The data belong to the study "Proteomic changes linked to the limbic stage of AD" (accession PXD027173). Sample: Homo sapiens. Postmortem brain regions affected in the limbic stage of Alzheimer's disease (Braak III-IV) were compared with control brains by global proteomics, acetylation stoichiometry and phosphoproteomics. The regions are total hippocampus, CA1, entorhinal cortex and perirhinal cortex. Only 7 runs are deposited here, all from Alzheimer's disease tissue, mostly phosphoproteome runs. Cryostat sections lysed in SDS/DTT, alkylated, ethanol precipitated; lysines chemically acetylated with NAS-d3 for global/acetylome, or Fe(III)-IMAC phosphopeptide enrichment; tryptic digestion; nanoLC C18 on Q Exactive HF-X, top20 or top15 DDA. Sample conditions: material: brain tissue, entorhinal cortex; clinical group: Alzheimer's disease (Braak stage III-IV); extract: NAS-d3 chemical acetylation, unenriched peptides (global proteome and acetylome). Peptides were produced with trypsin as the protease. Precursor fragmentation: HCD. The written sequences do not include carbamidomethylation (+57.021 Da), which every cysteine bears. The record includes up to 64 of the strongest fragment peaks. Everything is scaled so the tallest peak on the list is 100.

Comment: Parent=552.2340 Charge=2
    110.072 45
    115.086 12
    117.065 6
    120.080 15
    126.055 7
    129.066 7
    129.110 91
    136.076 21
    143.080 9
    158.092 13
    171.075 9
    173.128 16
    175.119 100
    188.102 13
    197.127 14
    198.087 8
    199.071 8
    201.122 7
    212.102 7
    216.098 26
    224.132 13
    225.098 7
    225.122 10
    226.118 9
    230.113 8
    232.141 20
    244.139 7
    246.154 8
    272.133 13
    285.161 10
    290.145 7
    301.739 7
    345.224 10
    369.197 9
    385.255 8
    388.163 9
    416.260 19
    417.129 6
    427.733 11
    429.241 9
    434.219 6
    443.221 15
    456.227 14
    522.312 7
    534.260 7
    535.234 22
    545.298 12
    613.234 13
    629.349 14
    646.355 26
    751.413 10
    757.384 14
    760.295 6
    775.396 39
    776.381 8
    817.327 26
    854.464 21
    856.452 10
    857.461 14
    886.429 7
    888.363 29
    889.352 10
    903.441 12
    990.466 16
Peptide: NTAGFYCDR
Reliability: very high, 99%
Error: +2.9 ppm | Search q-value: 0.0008 | Species: Homo sapiens | Measured neutral mass: 1102.453 Da | Specificity: one end was not made by the enzyme | Order not shown by the fragments: N1-T2, Y6-C7
Identified fragments:
ion	m/z
y1	175.119
y2	290.145
y4	613.234
y5	760.295
y6	817.327
y7	888.363
b2	216.098
y1-NH3	158.092
y2-H2O	272.133
b2-H2O	198.087
b2-NH3	199.071
a2	188.102
internal-TAG-H2O	212.102
internal-TAG	230.113
imm(F)	120.080
imm(Y)	136.076